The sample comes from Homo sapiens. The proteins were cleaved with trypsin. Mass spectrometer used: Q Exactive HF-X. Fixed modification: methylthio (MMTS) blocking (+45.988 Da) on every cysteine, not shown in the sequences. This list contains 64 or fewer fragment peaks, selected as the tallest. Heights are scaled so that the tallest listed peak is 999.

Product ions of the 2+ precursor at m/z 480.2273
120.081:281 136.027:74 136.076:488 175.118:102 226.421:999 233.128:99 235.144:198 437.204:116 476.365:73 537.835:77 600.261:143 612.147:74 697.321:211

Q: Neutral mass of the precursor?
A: 958.440 Da; that is (m/z − 1.00728) times 2.

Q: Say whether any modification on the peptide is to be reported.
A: Negative.

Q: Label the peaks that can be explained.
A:
* 175.118 = y1
* 437.204 = y3
* 600.261 = y4
* 697.321 = y5
* 235.144 = a2
* 136.076 = immonium Y

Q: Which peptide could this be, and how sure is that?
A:
* VYPYLCR (0.99)

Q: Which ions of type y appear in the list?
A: y1, y3, y4 and y5.

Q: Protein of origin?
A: DNA replication licensing factor MCM6 (MCM6, Q14566), residues 86 to 92.

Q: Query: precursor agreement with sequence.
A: m/z calculated: 480.2275. Resulting error: -0.5 ppm.

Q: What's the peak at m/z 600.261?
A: Ion: y4. m/z: 600.261. Corresponds to the last 4 residues (YLCR), charge 1+.